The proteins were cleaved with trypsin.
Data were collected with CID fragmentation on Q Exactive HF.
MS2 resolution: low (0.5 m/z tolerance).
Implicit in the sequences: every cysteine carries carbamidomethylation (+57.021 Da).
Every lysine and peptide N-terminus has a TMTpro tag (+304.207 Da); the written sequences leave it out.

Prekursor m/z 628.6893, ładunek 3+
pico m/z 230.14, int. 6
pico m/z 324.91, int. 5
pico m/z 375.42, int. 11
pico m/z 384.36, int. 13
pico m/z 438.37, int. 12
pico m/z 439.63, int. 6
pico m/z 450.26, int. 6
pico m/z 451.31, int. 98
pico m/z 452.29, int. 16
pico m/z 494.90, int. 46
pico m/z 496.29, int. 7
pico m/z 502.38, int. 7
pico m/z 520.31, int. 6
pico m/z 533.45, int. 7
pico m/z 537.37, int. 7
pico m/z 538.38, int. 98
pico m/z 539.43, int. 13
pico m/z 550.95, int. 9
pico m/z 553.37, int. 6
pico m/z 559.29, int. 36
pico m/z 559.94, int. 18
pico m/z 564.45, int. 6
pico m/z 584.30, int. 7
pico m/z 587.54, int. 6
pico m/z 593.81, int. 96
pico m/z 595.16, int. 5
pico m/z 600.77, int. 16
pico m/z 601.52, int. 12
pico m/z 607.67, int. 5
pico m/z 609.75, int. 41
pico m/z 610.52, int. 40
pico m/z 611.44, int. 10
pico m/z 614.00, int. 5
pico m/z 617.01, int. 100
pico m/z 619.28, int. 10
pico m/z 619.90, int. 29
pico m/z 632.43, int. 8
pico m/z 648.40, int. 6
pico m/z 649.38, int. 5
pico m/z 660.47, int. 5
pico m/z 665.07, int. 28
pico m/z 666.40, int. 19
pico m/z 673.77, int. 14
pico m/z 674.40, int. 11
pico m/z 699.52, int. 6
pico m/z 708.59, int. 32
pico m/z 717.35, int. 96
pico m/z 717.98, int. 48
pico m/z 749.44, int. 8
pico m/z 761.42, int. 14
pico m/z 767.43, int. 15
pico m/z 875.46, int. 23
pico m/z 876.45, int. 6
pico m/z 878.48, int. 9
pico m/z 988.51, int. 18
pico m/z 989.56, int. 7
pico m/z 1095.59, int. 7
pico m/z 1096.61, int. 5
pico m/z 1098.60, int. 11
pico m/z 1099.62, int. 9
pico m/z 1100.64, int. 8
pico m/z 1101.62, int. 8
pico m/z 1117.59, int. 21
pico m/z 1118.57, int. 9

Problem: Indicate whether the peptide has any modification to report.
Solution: No, none to report.

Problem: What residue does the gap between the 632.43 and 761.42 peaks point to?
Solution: Subtraction gives 128.99, which matches the residue mass of glutamate (E) (129.04).

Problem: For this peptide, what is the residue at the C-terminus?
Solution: Lysine, K.

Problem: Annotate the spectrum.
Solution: 451.31 = y1 +K | 538.38 = y2 +S | 666.40 = y3 +Q | 767.43 = y4 +T | 384.36 = y4++ | 533.45 = b2 +DI | 632.43 = b3 +V | 761.42 = b4 +E | 875.46 = b5 +N | 438.37 = b5++ | 988.51 = b6 +L | 494.90 = b6++ | 1117.59 = b7 +E | 559.29 = b7++ | 609.75 = b8++ +T | 673.77 = b9++ +Q | 717.35 = b10++ +S | 520.31 = y2-H2O | 648.40 = y3-H2O | 749.44 = y4-H2O | 878.48 = y5-H2O | 496.29 = y6-H2O++ | 553.37 = y7-H2O++ | 600.77 = b8-H2O++ | 665.07 = b9-H2O++ | 708.59 = b10-H2O++ | 452.29 = y1 isotope | 539.43 = y2 isotope | 876.45 = b5 isotope | 989.56 = b6 isotope | 1118.57 = b7 isotope

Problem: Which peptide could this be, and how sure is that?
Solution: DIVENLETQSK
Confidence: 99%
Alternatives: -